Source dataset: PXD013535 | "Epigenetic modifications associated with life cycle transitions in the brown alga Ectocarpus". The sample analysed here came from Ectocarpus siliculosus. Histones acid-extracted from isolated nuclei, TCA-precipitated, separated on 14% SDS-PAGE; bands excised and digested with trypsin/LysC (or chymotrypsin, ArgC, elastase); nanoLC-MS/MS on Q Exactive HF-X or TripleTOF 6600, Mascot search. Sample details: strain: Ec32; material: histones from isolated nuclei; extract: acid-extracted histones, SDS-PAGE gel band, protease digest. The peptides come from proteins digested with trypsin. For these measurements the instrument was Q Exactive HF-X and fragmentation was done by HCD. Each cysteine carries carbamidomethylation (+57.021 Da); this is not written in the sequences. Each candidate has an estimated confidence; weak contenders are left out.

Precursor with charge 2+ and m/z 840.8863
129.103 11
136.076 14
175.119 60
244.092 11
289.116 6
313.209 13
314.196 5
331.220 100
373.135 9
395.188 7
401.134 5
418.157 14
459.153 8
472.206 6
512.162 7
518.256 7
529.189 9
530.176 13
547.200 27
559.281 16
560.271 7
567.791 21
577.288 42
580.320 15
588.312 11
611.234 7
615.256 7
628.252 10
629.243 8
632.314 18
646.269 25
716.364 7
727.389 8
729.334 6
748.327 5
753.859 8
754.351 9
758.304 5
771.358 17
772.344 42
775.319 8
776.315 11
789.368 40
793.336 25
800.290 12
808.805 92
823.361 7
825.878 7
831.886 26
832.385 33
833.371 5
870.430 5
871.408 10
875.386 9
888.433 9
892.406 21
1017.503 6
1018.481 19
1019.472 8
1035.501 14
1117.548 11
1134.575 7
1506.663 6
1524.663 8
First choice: SSNEEVFVPDMDRR
Conf.: almost certain
Competing matches: n/a
PTMs: none
Formula: C69H109N21O26S
Calculated mass: 1679.7573 Da
Precursor mass error: +0.4 ppm
Intensity explained: 75%
Source protein: plastoquinol--plastocyanin reductase (PETC, D7FL45)
Residues: 49-62
Protein's organism: Ectocarpus siliculosus
Precursor neutral mass: 1679.758 Da
Order taken from the database: P9-D10, M11-D12
Matched peaks:
331.220: y2
175.119: y1
577.288: y4
772.344: y6-NH3
789.368: y6
832.385: prec-H2O^2 13C
547.200: b5
831.886: prec-H2O^2
646.269: b6
793.336: b7
567.791: y9^2
892.406: b8
1018.481: y8-NH3
632.314: y10^2
771.358: y6-H2O
559.281: y4-H2O
418.157: b4
1035.501: y8
313.209: y2-H2O
530.176: b5-NH3
1117.548: y9-NH3
776.315: b7-NH3
244.092: int. NE
871.408: y7-NH3
628.252: b6-H2O
529.189: b5-H2O
888.433: y7
875.386: b8-NH3
373.135: int. NEE
753.859: y12^2
775.319: b7-H2O
629.243: b6-NH3
459.153: int. PDMD
518.256: y8^2
1134.575: y9
615.256: int. PDMDR
1017.503: y8-H2O
289.116: b3
472.206: int. NEEV
1506.663: b13
314.196: y2-NH3
870.430: y7-H2O
401.134: b4-NH3